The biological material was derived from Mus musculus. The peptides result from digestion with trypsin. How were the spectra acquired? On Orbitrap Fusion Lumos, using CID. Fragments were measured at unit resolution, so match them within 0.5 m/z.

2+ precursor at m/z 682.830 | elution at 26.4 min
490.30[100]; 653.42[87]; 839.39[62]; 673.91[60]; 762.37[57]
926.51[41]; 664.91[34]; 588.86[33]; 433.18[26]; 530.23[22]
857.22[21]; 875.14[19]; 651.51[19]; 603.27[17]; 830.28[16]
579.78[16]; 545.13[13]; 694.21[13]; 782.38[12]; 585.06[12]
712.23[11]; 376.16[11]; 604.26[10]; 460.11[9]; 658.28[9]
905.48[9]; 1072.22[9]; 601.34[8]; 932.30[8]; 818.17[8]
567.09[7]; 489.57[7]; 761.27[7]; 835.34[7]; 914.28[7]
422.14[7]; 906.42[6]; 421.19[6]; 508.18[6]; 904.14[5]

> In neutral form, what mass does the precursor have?
1363.645 Da, calculated as (m/z − 1.00728) × 2.

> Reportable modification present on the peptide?
Yes, it is modified: a TMT 6/10/11-plex tag on K11.

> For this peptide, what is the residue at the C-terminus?
That is lysine (K).

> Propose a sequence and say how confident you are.
TSSYSGEYGGK[TMT6plex] [very high, 99%]

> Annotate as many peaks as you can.
- y1+, 376.16
- b4-H2O+, 421.19
- b4-NH3+, 422.14
- y2+, 433.18
- y3+, 490.30
- b5-H2O+, 508.18
- y8++, 545.13
- y9-H2O++, 579.78
- y9++, 588.86
- y4+, 653.42
- parent-H2O++, 673.91
- b7-H2O+, 694.21
- b7+, 712.23
- y5+, 782.38
- y6+, 839.39
- b8-H2O+, 857.22
- b8+, 875.14
- b9-H2O+, 914.28
- y7+, 926.51
- b9+, 932.30

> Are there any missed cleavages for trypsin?
There are none.

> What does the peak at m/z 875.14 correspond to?
Ion b8+ is the peak at m/z 875.14: the first 8 residues (TSSYSGEY), charge 1+.

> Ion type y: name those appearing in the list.
y1, y2, y3, y4, y5, y6, y7, y8 and y9.